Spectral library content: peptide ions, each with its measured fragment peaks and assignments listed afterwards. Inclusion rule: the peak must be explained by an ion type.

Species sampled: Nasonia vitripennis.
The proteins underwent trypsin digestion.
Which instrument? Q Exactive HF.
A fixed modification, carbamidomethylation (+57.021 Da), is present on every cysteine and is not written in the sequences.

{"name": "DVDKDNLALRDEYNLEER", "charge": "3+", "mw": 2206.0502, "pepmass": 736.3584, "mass_to_charge": [996.99,875.42,187.11,817.91,664.99,730.68,939.47,175.12,704.35,304.16,215.10,215.14,343.16,244.13,952.44,730.35,698.02,761.39,760.89,823.39,988.47,668.82,243.13,660.33,573.25,158.09], "ab": [100,92,85,52,36,35,35,33,31,30,27,27,23,18,17,16,16,14,12,11,11,11,10,9,9,9], "ion": ["y16^2","y14^2","a2","y13^2","y16^3","p-NH3^3","y15^2","y1","y11^2","y2","b2","internal-LE-CO","internal-DNL","internal-DK","y7","p-H2O^3","y17^3","y12^2+i","y12^2","y6","y16-NH3^2","y10^2","internal-LE","y5","b5","y1-NH3"]}
Certainty: 99%

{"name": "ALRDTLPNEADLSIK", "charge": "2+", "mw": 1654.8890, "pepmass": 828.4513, "mass_to_charge": [1196.59,670.39,129.10,147.11,460.31,347.23,986.51,260.20,130.09,1396.70,819.94,527.21,1309.69,1509.79,1378.69,1010.53,598.79,1081.57,819.44,505.77,201.12,689.85,157.13,646.38,173.13,1099.59,575.34,557.31,456.26,881.50], "ab": [100,69,65,63,55,43,40,32,31,29,29,26,26,24,24,22,22,21,17,15,14,12,12,7,7,6,6,6,6,6], "ion": ["b11","b6","y1-H2O","y1","y4","y3","y9","y2","y1-NH3","b13","p-NH3^2","internal-PNEAD","b12","b14","b13-H2O","b9","b11^2","b10","p-H2O^2","b9^2","internal-LS","b13-H2O^2","a2","y6","internal-LS-CO","y10","y5","b5","b4","b8"]}
Certainty: 99%

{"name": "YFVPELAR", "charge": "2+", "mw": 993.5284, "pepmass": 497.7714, "mass_to_charge": [86.10,585.33,283.14,120.08,136.08,311.14,72.08,70.07,175.12,684.41,293.17,84.04,102.06,359.24,488.28,158.09,831.47], "ab": [100,50,44,43,42,35,32,27,15,14,11,8,7,3,2,1,1], "ion": ["imm L/I","y5","a2","imm F","imm Y","b2","imm V","imm P","y1","y6","y5^2","imm E-H2O","imm E","y3","y4","y1-NH3","y7"]}
Certainty: 99%